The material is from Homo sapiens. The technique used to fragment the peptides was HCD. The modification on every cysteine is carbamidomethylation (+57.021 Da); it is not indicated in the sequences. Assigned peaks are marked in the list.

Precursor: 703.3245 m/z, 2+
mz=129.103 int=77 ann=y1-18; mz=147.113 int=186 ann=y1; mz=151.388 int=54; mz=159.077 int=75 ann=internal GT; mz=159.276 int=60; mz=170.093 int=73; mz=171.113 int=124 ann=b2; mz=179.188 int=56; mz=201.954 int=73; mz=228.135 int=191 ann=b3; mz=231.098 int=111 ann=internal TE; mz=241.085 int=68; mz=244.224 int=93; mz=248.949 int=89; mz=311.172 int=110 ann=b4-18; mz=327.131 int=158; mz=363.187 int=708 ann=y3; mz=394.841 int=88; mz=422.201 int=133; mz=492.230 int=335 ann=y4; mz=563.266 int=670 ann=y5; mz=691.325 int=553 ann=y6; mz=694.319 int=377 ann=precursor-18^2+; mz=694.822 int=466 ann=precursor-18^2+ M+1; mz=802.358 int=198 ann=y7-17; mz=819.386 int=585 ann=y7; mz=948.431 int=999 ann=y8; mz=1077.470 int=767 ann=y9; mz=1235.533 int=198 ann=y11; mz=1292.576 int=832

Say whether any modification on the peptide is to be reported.
No, none.

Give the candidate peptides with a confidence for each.
IGGTEEQQAESEK
P(correct): 0.99